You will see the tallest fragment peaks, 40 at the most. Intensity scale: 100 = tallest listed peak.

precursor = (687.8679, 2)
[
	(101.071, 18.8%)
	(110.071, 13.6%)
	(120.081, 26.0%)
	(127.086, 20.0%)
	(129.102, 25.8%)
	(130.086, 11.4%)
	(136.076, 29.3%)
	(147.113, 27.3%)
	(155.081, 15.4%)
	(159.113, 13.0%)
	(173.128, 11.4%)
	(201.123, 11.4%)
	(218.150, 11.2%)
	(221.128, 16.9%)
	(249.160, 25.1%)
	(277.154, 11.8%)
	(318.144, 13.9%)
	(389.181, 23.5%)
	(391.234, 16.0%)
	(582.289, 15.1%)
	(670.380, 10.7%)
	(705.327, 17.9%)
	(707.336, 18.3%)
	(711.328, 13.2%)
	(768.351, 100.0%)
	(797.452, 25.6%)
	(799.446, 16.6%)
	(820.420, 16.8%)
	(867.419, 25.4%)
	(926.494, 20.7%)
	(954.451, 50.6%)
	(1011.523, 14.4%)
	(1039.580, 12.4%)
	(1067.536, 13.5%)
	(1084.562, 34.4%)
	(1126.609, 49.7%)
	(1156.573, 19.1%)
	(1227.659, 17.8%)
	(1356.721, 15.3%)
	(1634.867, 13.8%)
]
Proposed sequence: FTSLEHDLLTAK
Match confidence: 99%
Elemental formula: C62H99N15O20; Theoretical neutral mass: 1373.7191 Da; Mass error: +1.6 ppm; Intensity explained: 33%; Cleavages seen: 7 of 11; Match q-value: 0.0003
Explained peaks: 147.113 y(1) | 218.150 y(2) | 797.452 y(7) | 926.494 y(8) | 1039.580 y(9) | 1126.609 y(10) | 1227.659 y(11) | 129.102 y(1)-H2O | 130.086 y(1)-NH3 | 201.123 y(2)-NH3 | 318.144 b(3)-H2O | 221.128 a(2) | 110.071 immonium H | 120.081 immonium F

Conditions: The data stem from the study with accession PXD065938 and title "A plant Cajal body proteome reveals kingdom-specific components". Sample from Nicotiana benthamiana. Conditions of this sample: material: leaf nuclear fractions and isolated Cajal bodies; extract: fluorescence-activated sorted nuclei and particles, crosslink reversed; method: label-free, Orbitrap Exploris 480, top20 HCD; pooled peak list. Protein digestion was performed with trypsin. Fragment peaks have been charge-reduced to 1+ wherever their charge could be determined.